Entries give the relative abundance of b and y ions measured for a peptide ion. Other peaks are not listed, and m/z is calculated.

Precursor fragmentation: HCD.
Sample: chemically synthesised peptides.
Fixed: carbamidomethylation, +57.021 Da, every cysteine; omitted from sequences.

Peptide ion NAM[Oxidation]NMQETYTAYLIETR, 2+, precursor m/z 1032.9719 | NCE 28
175.119/16 y1
186.087/11 b2
276.167/39 y2
333.123/40 b3
405.209/100 y3
447.166/34 b4
518.293/66 y4
578.206/54 b5
631.377/72 y5
706.265/14 b6
794.441/59 y6
835.307/19 b7
865.478/46 y7
936.355/9 b8
940.432/11 y15²⁺
966.525/83 y8
1099.418/3 b9
1129.589/67 y9
1200.466/4 b10
1230.636/96 y10
1271.503/3 b11
1359.679/78 y11
1434.566/3 b12
1487.738/59 y12
1618.778/14 y13
1732.821/12 y14

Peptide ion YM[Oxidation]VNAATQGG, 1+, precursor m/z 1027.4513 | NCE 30
261.119/18 y3
311.106/100 b2
362.167/20 y4
410.174/43 b3
433.204/4 y5
504.241/3 y6
524.217/25 b4
595.254/61 b5
618.284/4 y7
666.292/24 b6
767.339/7 b7
895.398/5 b8

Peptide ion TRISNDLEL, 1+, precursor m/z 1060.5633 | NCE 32
258.156/6 b2
371.240/4 b3
572.315/6 b5
687.342/100 b6
800.426/6 b7
929.469/27 b8

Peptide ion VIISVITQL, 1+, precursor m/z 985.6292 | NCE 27
213.160/23 b2
326.244/23 b3
361.208/23 y3
413.276/51 b4
512.344/100 b5
625.428/45 b6
660.393/14 y6

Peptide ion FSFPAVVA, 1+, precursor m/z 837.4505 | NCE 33
189.123/15 y2
235.108/19 b2
288.192/13 y3
382.176/12 b3
456.282/100 y5
479.229/18 b4
550.266/34 b5
603.350/25 y6
649.334/19 b6

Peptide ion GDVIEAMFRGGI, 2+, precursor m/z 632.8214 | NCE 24
132.102/6 y1
173.056/1 b2
189.123/2 y2
246.145/9 y3
272.124/54 b3
385.208/23 b4
402.246/13 y4
497.263/16 y9²⁺
510.253/2 b9²⁺
514.251/17 b5
546.797/5 y10²⁺
549.314/35 y5
567.274/6 b11²⁺
585.288/14 b6
680.355/41 y6
716.328/11 b7
751.392/67 y7
863.397/5 b8
880.435/100 y8
993.519/28 y9
1019.498/16 b9
1076.519/3 b10
1133.541/5 b11

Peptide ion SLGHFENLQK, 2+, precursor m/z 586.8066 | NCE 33
147.113/81 y1
201.123/27 b2
258.145/53 b3
275.171/22 y2
388.255/10 y3
393.182/10 b7²⁺
395.204/40 b4
449.725/14 b8²⁺
458.238/67 y7²⁺
486.749/62 y8²⁺
502.298/20 y4
513.754/3 b9²⁺
542.272/30 b5
543.291/19 y9²⁺
631.341/33 y5
671.315/27 b6
778.409/100 y6
785.358/81 b7
898.442/55 b8
915.468/21 y7
972.490/61 y8
1026.500/14 b9

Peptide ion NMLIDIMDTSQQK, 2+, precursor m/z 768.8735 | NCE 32
147.113/7 y1
246.091/78 b2
275.171/4 y2
359.175/100 b3
403.230/6 y3
472.259/6 b4
490.262/18 y4
587.286/9 b5
591.310/24 y5
700.370/2 b6
706.337/25 y6
837.377/43 y7
950.461/24 y8
1047.485/4 b9
1065.488/76 y9
1178.572/58 y10
1291.656/23 y11

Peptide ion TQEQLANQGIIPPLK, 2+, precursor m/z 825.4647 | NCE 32
147.113/2 y1
230.114/19 b2
260.197/1 y2
357.250/10 y3
359.156/8 b3
454.302/100 y4
487.215/5 b4
567.386/7 y5
600.299/4 b5
671.336/2 b6
737.492/6 y7
865.551/2 y8
913.437/2 b8
970.459/1 b9
979.594/8 y9
1050.631/15 y10
1083.543/2 b10
1163.715/7 y11
1291.773/3 y12
1420.816/6 y13

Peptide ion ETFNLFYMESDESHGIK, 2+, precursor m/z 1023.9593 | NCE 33
147.113/4 y1
231.098/13 b2
317.218/19 y3
378.166/15 b3
454.277/32 y4
492.209/24 b4
541.309/28 y5
605.293/31 b5
670.352/19 y6
721.816/3 y12²⁺
752.361/5 b6
785.379/16 y7
872.411/53 y8
915.425/3 b7
1001.453/52 y9
1132.494/83 y10
1295.557/100 y11
1442.626/82 y12
1555.710/14 y13
1669.753/3 y14

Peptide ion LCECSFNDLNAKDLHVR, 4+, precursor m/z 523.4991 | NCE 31
175.119/10 y1
206.127/8 y3²⁺
262.669/25 y4²⁺
274.122/30 b2
274.187/10 y2
355.877/6 y9³⁺
384.230/10 y6²⁺
394.219/2 y10³⁺
403.165/12 b3
411.246/15 y3
419.748/15 y7²⁺
432.234/4 y11³⁺
476.770/39 y8²⁺
481.256/2 y12³⁺
510.267/1 y13³⁺
524.330/16 y4
533.312/38 y9²⁺
563.195/8 b4
563.611/6 y14³⁺
590.825/51 y10²⁺
639.357/51 y5
647.847/100 y11²⁺
650.227/14 b5
659.968/15 y16³⁺
721.381/29 y12²⁺
764.897/42 y13²⁺
767.452/17 y6
797.296/2 b6
838.489/12 y7
844.912/17 y14²⁺
909.434/1 y15²⁺
952.532/9 y8
1026.366/5 b8
1065.616/2 y9

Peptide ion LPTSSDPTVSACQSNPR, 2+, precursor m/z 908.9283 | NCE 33
175.119/2 y1
211.144/13 b2
272.172/10 y2
312.192/9 b3
386.215/4 y3
399.224/5 b4
473.247/5 y4
486.256/2 b5
601.283/34 b6
608.791/10 y11²⁺
761.336/9 y6
799.383/2 b8
832.373/13 y7
852.386/19 y16²⁺
898.452/3 b9
919.405/52 y8
1018.473/11 y9
1119.521/9 y10
1216.574/100 y11
1331.601/14 y12
1418.633/9 y13
1505.665/8 y14
1606.713/7 y15

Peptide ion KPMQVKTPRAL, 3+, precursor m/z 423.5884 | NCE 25
228.650/2 y4²⁺
279.174/2 y5²⁺
407.236/3 b7²⁺
456.293/18 y4
456.785/3 y8²⁺
485.254/2 b4
522.305/7 y9²⁺
557.341/17 y5
570.832/100 y10²⁺
584.323/7 b5
685.436/6 y6
712.417/2 b6
784.504/3 y7
912.562/2 y8

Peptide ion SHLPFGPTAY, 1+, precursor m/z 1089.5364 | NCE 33
225.098/37 b2
253.118/2 y2
338.182/58 b3
354.166/2 y3
435.235/2 b4
451.219/23 y4
508.240/27 y5
582.303/8 b5
639.325/11 b6
655.309/6 y6
736.378/1 b7
752.361/100 y7
837.425/2 b8
865.445/21 y8
908.462/4 b9
1002.504/1 y9